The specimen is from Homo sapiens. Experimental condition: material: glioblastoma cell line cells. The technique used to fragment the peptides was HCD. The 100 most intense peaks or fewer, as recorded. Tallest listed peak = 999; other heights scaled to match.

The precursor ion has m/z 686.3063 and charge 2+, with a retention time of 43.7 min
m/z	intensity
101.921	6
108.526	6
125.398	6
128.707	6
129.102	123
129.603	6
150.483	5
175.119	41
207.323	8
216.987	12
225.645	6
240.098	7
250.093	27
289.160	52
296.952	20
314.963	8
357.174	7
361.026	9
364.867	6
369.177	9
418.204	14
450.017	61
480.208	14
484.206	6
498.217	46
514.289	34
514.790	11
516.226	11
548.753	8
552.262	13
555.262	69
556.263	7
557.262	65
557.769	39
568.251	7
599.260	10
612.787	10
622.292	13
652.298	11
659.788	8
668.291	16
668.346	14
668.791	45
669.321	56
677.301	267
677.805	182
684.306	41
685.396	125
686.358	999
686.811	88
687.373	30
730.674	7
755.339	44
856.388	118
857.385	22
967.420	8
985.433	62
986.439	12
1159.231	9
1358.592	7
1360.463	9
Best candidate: EEKETAEHENR (0.99)
Modified residues: none | Mass error: -6.0 ppm | Cleavages seen: 9 of 10 | Protein's organism: Homo sapiens | Neutral mass: 1370.598 Da | Residues whose order the peaks leave open: none
Interpreted peaks:
y1: 175.119
y2: 289.160
b3-H2O: 369.177
y3: 418.204
y8-H2O++: 484.206
b4-H2O: 498.217
b4: 516.226
y9-NH3++: 548.753
y4: 555.262
y4 isotope: 556.263
y9++: 557.262
y9++ isotope: 557.769
b10++: 599.260
y10-H2O++: 612.787
prec-H2O++: 677.301
prec-H2O++ isotope: 677.805
y5: 684.306
y6: 755.339
y7: 856.388
y7 isotope: 857.385
y8-H2O: 967.420
y8: 985.433
y8 isotope: 986.439